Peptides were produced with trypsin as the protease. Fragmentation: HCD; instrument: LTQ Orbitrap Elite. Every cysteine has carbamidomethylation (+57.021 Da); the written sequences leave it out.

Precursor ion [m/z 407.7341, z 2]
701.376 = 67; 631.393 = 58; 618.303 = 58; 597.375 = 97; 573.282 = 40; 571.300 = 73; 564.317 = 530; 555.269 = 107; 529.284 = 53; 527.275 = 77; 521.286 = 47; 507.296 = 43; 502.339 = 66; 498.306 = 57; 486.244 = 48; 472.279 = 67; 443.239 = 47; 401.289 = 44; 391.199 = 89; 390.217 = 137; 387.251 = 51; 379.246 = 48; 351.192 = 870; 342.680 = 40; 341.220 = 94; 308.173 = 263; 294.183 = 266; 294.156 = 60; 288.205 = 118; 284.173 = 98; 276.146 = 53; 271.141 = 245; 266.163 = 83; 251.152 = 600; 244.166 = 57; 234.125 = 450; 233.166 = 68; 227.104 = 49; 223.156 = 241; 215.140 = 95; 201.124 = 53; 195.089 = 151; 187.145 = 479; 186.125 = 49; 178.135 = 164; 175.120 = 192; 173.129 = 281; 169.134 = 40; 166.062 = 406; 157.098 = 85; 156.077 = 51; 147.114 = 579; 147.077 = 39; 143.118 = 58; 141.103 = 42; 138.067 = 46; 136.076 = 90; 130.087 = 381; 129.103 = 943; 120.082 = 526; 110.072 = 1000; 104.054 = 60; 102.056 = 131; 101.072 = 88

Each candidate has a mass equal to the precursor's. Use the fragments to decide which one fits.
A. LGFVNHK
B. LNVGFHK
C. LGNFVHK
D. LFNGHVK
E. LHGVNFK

E
b and y ions that find a matching peak: 4 for A, 4 for B, 4 for C, 3 for D and 9 for E.

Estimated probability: 95%
Annotation:
imm(H)	110.072
y1-H2O	129.103
y6(2+)	351.192
b2	251.152
y1	147.114
y5	564.317
imm(F)	120.082
y1-NH3	130.087
y2	294.183
b3	308.173
int. GVN	271.141
a2	223.156
int. HG	195.089
y3-H2O	390.217
y3-NH3	391.199
int. GV	157.098
y6	701.376
int. HGV	294.156
b5	521.286
y4	507.296
y6-NH3(2+)	342.680